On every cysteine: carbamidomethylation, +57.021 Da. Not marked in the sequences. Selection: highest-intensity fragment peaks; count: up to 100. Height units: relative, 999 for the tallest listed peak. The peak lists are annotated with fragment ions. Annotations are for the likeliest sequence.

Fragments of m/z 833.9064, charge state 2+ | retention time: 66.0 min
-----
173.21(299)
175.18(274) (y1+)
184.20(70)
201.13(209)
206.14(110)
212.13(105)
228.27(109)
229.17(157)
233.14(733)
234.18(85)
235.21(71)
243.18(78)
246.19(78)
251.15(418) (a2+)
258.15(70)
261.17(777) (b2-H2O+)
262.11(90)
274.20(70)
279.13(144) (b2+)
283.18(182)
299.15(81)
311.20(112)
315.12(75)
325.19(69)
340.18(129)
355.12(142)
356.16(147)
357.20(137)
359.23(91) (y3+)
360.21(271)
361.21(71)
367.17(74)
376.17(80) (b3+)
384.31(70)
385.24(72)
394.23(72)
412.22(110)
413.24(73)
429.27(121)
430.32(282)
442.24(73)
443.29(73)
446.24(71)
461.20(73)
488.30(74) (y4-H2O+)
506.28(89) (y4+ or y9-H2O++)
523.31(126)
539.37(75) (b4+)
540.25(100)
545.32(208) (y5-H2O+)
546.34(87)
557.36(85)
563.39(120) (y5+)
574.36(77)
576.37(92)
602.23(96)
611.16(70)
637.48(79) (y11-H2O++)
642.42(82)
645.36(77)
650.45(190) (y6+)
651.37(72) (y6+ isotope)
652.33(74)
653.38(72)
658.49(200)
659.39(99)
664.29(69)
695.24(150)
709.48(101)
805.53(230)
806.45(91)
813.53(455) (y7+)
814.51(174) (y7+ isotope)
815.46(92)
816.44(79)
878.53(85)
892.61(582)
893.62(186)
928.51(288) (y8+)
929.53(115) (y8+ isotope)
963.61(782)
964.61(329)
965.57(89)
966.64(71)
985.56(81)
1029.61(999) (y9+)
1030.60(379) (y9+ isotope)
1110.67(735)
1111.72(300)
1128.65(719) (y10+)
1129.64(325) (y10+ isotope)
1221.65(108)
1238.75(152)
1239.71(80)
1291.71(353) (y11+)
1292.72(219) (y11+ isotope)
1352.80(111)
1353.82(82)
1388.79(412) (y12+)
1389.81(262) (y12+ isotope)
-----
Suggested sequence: MFPYVTDYSGFAIR
Confidence in the match: 98%
Mods: none
Molecular formula: C79H111N17O21S
Calculated mass: 1665.7861 Da
Cleavages seen: 10 of 13
Protein match: Fatty acid elongase 2 (ELO2, Q57UP7)
Protein positions: 1-14

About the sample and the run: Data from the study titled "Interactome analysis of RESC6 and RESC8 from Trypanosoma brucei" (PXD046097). The sample was sourced from Trypanosoma brucei. The study asks how the organizer protein RESC14 shapes protein interactions within the RNA editing substrate binding complex in Trypanosoma brucei mitochondria. RESC6 and RESC8 were TurboID-tagged in a RESC14 RNAi background, biotinylated mitochondrial proteins were pulled down with streptavidin, and the parental 29-13 cells served as the negative control. Conditions of this sample: strain: procyclic form 29-13; material: mitochondrial extract; extract: streptavidin pulldown of biotinylated proteins; genotype: RESC8-TurboID, RESC14 RNAi. Digestion enzyme: trypsin. Mass spectrometer: Orbitrap Fusion Lumos. Fragmentation method: HCD. Fragments were measured at unit resolution, so match them within 0.5 m/z.